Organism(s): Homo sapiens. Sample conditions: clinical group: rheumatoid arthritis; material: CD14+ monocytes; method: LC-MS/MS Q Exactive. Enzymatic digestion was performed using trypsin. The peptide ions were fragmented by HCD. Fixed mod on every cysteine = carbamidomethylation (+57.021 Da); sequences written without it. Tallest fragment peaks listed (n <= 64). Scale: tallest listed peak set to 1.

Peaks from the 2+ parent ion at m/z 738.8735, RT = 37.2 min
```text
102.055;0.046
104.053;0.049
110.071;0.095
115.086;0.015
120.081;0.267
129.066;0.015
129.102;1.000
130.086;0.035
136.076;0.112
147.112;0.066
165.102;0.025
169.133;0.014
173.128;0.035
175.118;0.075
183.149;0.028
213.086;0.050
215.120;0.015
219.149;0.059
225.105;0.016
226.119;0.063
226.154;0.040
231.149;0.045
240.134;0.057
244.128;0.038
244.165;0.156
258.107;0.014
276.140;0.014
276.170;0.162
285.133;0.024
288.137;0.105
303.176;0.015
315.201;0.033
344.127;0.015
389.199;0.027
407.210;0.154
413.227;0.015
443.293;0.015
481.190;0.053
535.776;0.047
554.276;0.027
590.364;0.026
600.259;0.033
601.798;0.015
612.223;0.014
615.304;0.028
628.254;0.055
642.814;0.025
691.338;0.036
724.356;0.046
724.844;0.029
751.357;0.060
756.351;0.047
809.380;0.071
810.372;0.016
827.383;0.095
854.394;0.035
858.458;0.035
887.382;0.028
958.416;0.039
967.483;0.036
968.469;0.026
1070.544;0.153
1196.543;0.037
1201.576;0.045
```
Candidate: FKMPDMHFKAPK
Conf.: 0.99
Formula: C69H105N17O15S2; Calculated monoisotopic mass: 1475.7417 Da; Matched intensity: 62%; Backbone bonds with an ion: 8 of 11; Source protein: Neuroblast differentiation-associated protein AHNAK (AHNAK, Q09666); Protein's organism: Homo sapiens; Neutral mass: 1475.732 Da; Order not fixed by the main ion series: F1-K2, P4-D5, M6-H7
Peak assignments:
- 104.053: Imm-M
- 110.071: Imm-H
- 120.081: Imm-F
- 129.102: y1-H2O+
- 130.086: y1-NH3+
- 147.112: y1+
- 226.154: y2-H2O+
- 244.165: y2+
- 276.170: b2+
- 315.201: y3+
- 344.127: int MPD
- 389.199: b3-H2O+
- 407.210: b3+
- 413.227: int HFK
- 443.293: y4+
- 535.776: y9++
- 590.364: y5+
- 628.254: int PDMHF
- 756.351: int PDMHFK
- 858.458: y7+
- 887.382: b7+
- 1070.544: y9+
- 1201.576: y10+